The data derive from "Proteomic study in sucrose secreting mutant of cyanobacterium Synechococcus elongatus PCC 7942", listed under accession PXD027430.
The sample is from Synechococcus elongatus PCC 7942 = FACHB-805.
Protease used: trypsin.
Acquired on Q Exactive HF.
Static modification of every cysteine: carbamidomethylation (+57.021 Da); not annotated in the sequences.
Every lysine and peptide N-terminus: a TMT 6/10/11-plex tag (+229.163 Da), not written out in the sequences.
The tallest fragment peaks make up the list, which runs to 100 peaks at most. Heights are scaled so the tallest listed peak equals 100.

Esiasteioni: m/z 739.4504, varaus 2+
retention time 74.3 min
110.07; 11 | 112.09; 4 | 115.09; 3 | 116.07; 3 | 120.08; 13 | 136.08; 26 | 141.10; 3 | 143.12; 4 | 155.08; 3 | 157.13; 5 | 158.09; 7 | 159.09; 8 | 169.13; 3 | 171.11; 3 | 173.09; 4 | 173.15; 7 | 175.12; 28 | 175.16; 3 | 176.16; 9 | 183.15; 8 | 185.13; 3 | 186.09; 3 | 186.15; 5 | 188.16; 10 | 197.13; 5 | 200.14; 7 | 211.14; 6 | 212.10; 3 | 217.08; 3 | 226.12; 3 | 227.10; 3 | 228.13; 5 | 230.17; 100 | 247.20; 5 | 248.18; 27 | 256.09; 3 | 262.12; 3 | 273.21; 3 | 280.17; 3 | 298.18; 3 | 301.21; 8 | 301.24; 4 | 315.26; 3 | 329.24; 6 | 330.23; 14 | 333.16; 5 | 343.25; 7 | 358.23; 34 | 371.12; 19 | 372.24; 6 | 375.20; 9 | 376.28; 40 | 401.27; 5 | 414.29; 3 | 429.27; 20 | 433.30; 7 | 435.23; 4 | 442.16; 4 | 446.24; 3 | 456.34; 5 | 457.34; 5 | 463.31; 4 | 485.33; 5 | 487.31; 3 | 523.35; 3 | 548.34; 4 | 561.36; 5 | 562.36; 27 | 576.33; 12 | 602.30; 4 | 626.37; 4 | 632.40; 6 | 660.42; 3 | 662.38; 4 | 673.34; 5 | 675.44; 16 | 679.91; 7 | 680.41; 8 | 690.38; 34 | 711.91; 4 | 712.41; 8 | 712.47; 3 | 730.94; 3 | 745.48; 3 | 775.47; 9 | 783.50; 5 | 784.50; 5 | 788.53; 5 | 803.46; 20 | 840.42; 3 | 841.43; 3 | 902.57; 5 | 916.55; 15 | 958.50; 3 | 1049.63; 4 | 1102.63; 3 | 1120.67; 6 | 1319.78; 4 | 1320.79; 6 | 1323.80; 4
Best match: QAFNILWK
Estimated probability: 99%
Mods: only the fixed ones; Chemical formula: C66[13C]8H114N14[15N]2O15; Calculated mass: 1476.8859 Da; Matched intensity: 48%; Bonds covered: 7 of 7; Protein match: Asparaginase (Synpcc7942_0166, Q31RX1); Location: 96-103; Observed mass: 1476.886 Da; Order not fixed by the main ion series: none
Fragment annotation: 376.28 [y1], 562.36 [y2], 675.44 [y3], 788.53 [y4], 902.57 [y5], 1049.63 [y6], 1120.67 [y7], 358.23 [b1], 429.27 [b2], 576.33 [b3], 690.38 [b4], 803.46 [b5], 916.55 [b6], 1102.63 [b7], 330.23 [a1], 401.27 [a2], 548.34 [a3], 662.38 [a4], 775.47 [a5], 730.94 [p-NH3++], 333.16 [int AFN], 446.24 [int AFNI], 120.08 [F immonium], 159.09 [W immonium], 230.17 [intact tag]
Probably mixed in: AALFIIEDAER (2+), giving 175.12 [y1], 372.24 [b2], 375.20 [y3], 485.33 [b3], 632.40 [b4], 745.48 [b5]